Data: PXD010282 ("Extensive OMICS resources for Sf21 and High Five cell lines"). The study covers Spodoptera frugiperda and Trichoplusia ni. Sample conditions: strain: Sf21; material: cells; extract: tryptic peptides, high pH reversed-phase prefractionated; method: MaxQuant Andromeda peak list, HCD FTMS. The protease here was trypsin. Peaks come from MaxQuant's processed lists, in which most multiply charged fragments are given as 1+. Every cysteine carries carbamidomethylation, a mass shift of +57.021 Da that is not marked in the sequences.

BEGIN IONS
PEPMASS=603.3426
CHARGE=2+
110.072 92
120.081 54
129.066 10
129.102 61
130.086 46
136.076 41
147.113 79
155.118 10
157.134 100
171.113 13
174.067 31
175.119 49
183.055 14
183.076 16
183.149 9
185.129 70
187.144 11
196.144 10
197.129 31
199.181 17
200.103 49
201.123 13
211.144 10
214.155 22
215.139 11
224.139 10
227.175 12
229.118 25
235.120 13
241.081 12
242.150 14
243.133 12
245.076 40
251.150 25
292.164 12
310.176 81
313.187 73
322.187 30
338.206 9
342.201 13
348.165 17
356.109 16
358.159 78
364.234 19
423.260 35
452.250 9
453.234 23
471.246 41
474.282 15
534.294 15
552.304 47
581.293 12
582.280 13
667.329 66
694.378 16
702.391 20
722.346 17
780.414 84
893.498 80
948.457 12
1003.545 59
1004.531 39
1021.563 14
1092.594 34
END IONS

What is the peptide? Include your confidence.
IAQLLDELYK (prob. 99%)

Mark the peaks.
y1-H2O 129.102
y1-NH3 130.086
imm. Y 136.076
y1 147.113
a2 157.134
b2 185.129
int LL-CO 199.181
int AQ 200.103
int LD-CO 201.123
int QL-CO 214.155
int EL-CO 215.139
int LL 227.175
int LD 229.118
int QL 242.150
int EL 243.133
int DE 245.076
y2-H2O 292.164
y2 310.176
b3 313.187
int LLD 342.201
int LDE 358.159
y3 423.260
int LLDE 471.246
y4-H2O 534.294
y4 552.304
y5 667.329
y6 780.414
y7 893.498
y8-H2O 1003.545
y8-NH3 1004.531
y8 1021.563
y9 1092.594

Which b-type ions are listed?
b2 and b3.

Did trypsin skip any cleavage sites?
No.

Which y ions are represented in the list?
y1, y2, y3, y4, y5, y6, y7, y8 and y9.

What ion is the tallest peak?
What appears at m/z 157.134 is a2, namely the first 2 residues (IA), charge 1+, minus CO.